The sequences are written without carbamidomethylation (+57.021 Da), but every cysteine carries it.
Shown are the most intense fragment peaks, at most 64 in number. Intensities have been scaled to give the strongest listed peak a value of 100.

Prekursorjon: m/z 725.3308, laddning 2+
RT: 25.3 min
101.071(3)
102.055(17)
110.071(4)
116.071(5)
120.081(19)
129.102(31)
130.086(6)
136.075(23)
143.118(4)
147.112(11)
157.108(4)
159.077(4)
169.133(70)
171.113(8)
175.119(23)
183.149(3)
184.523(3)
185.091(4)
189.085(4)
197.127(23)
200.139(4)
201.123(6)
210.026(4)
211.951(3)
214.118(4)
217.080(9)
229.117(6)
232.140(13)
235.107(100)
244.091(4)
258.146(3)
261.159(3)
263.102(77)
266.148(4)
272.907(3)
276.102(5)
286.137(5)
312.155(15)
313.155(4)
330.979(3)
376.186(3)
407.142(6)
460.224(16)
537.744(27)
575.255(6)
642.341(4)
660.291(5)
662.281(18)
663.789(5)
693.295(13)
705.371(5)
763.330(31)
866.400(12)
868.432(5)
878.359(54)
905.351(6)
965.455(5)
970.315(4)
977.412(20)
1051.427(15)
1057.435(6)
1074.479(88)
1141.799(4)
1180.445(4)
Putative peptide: DFLPVDTSN(deam)NNGR
Probability correct: 80%
Other contenders: DFLPVDTSNNN(deam)GR [15%]
The peaks do not settle the modification site.
From protein: Receptor-type tyrosine-protein phosphatase delta (PTPRD, P23468) | Protein positions: 162-174 | Observed mass: 1448.647 Da
Explained peaks (top candidate):
235.11 → a2
1074.48 → y10
263.10 → b2
169.13 → internal PV-CO
878.36 → y8
763.33 → y7
537.74 → y10++
175.12 → y1
197.13 → internal PV
120.08 → imm F
662.28 → y6
460.22 → y4
312.16 → internal PVD
232.14 → y2
217.08 → internal DT
575.26 → y5
157.11 → y1-H2O
189.09 → internal TS
376.19 → b3
261.16 → internal FL

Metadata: The sample is from Homo sapiens. Recorded for this sample: run type: fraction series; material: post-mortem brain tissue; clinical group: dementia; fraction: ERLIC fraction 16. Digested with trypsin. These are HCD spectra.